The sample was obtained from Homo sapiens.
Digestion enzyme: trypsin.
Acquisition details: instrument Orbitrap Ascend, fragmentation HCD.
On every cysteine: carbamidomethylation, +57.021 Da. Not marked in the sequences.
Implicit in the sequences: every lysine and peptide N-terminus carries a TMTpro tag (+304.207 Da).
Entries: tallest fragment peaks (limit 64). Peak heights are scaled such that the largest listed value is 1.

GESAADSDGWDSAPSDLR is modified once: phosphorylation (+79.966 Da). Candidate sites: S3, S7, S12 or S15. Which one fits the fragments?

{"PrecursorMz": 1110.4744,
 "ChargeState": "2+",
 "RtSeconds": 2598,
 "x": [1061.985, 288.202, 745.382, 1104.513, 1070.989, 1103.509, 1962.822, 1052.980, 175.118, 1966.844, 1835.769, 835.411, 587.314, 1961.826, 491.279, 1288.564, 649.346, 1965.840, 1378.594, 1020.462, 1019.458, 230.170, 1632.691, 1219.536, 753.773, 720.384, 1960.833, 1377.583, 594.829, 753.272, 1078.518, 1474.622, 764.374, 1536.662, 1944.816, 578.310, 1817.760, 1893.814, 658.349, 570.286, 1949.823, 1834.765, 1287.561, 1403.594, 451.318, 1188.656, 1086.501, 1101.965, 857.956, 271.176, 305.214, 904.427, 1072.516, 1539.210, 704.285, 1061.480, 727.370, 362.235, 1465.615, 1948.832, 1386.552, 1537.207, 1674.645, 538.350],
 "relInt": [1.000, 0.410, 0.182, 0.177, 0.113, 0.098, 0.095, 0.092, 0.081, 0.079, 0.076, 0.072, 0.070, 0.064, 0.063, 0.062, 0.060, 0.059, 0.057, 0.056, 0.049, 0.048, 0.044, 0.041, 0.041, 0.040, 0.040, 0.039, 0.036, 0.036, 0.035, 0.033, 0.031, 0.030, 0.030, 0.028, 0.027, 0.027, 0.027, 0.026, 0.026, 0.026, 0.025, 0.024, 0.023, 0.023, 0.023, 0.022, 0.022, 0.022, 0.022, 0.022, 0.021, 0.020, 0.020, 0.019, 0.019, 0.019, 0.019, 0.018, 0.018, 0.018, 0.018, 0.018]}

Fits S7, not S3: b4 at 649.346, b5 at 720.384 and b6 at 835.411. The modification must be on S7, not on S12, to fit y7 at 745.382 and y10 at 1103.509. Putting the modification on S7 matches y5 at 587.314, y7 at 745.382 and y10 at 1103.509; putting it on S15 does not. Modification site S7, peptide GESAADS[+79.9663]DGWDSAPSDLR.

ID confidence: 0.99
Peak labels:
y1	175.118
y2	288.202
y5	587.314
y6	658.349
y7	745.382
y10	1103.509
b1	362.235
b2	491.279
b3	578.310
b4	649.346
b5	720.384
b6	835.411
y2-NH3	271.176
y5-NH3	570.286
y7-H2O	727.370
y12-H3PO4	1287.561
b7-H3PO4	904.427
b8-H3PO4	1019.458
b11-H3PO4	1377.583
b16-H3PO4	1834.765
prec-H3PO4^2	1061.480
prec-NH3^2	1101.965
whole tag	305.214
b8-H3PO4 iso1	1020.462
b11-H3PO4 iso1	1378.594